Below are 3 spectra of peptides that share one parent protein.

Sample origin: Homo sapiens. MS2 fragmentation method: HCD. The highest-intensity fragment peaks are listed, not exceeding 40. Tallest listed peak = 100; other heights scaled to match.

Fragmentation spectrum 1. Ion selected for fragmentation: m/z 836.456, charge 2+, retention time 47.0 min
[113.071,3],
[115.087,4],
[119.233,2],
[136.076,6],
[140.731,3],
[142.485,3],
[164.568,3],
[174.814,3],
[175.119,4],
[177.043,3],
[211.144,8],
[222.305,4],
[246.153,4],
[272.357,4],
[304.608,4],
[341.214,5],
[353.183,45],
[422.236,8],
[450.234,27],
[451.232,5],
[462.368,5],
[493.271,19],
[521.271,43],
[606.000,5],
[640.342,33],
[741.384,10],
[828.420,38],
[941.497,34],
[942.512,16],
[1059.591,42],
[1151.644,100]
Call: (-17.03)-QLAGPAPLLSTPAPEAR
Reliability: 99%
Other candidates: none
Assignments:
175.119 → y1+
211.144 → internal PL
246.153 → y2+
353.183 → b4+
422.236 → a5+
450.234 → b5+
521.271 → b6+
640.342 → y6+
741.384 → y7+
828.420 → y8+
941.497 → y9+
1151.644 → y11+

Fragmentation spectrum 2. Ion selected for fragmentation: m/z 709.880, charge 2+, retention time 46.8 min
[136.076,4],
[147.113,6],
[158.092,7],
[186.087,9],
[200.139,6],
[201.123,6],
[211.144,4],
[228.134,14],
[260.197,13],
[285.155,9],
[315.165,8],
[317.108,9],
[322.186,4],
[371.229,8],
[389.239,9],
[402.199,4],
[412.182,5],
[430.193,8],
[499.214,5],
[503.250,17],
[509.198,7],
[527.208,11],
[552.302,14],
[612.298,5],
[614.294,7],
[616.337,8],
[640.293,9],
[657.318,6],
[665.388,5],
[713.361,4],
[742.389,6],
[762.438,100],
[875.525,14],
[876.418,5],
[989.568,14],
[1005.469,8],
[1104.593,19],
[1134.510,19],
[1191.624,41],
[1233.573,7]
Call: GGISDNLPLYELK
Reliability: 99%
Other candidates: none
Assignments:
136.076 → imm. Y
147.113 → y1+
200.139 → a3+
201.123 → internal IS
211.144 → internal LP
228.134 → b3+
260.197 → y2+
315.165 → b4+
317.108 → internal SDN
371.229 → y3-H2O+
389.239 → y3+
402.199 → a5+
412.182 → b5-H2O+
430.193 → b5+
503.250 → internal PLYE
527.208 → b6-NH3+
552.302 → y4+
616.337 → internal PLYEL
640.293 → b7-NH3+
657.318 → b7+
665.388 → y5+
762.438 → y6+
875.525 → y7+
989.568 → y8+
1104.593 → y9+
1191.624 → y10+

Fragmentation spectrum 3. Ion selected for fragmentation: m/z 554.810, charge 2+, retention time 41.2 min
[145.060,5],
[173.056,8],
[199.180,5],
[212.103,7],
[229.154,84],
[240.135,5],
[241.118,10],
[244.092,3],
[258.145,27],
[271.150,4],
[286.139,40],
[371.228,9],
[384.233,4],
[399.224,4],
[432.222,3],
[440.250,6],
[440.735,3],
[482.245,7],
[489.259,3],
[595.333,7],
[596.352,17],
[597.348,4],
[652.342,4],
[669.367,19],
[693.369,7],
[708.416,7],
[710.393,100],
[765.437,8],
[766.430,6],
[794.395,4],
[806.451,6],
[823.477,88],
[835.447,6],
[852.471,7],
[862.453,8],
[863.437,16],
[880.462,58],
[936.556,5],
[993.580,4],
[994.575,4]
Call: N(+0.98)GLLNRPNPL
Reliability: 99%
Other candidates: none
Assignments:
145.060 → a2+
173.056 → b2+
212.103 → internal PN
229.154 → y2+
258.145 → a3+
271.150 → internal NR
286.139 → b3+
371.228 → a4+
384.233 → internal LNR
399.224 → b4+
432.222 → b8-NH3++
440.250 → y4+
440.735 → b8++
482.245 → internal NRPN
489.259 → b9++
596.352 → y5+
652.342 → b6-NH3+
669.367 → b6+
693.369 → y6-NH3+
710.393 → y6+
806.451 → y7-NH3+
823.477 → y7+
852.471 → a8+
862.453 → b8-H2O+
863.437 → b8-NH3+
880.462 → b8+
936.556 → y8+
993.580 → y9+
994.575 → y9+ isotope

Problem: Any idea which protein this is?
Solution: Patatin-like phospholipase domain-containing protein 2 (PNPLA2, Q96AD5).

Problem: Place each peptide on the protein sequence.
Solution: GGISDNLPLYELK (167-179), NGLLNRPNPL (252-261), QLAGPAPLLSTPAPEAR (480-496).

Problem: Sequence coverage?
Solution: They account for 40 of the protein's 504 residues (8%).